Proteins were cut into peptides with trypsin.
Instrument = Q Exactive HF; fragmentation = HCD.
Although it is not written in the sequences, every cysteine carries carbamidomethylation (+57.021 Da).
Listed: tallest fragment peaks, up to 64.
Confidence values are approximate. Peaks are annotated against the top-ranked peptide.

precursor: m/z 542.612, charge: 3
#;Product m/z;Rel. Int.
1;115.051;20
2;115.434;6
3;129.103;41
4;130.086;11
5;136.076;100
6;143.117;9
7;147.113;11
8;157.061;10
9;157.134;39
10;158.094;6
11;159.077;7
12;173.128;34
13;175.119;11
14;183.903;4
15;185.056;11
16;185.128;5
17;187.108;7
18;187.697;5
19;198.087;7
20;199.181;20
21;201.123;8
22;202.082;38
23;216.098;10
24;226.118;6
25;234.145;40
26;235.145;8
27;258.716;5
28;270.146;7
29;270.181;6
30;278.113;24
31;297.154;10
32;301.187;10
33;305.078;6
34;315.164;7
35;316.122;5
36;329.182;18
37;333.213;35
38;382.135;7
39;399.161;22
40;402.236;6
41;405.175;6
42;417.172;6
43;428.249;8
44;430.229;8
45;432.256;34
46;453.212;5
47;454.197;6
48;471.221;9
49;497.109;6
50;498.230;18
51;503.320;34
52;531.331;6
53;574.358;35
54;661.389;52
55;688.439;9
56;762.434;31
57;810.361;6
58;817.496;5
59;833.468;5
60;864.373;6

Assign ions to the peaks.
147.113 -> y1+ | 234.145 -> y2+ | 333.213 -> y3+ | 503.320 -> y5+ | 574.358 -> y6+ | 661.389 -> y7+ | 762.434 -> y8+ | 833.468 -> y9+ | 202.082 -> b2+ | 316.122 -> b3+ | 417.172 -> b4+ | 864.373 -> b8+ | 129.103 -> y1-H2O+ | 130.086 -> y1-NH3+ | 185.056 -> b2-NH3+ | 399.161 -> b4-H2O+ | 498.230 -> b5-H2O+ | 159.077 -> int SA | 173.128 -> int TV-CO | 187.108 -> int VS | 198.087 -> int NT-H2O | 201.123 -> int TV | 216.098 -> int NT | 270.181 -> int GIV | 278.113 -> int YN | 297.154 -> int NTV-H2O | 315.164 -> int NTV | 329.182 -> int SAGI | 136.076 -> Imm-Y

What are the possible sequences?
  SNNTVYNATSAGIVSK [almost certain]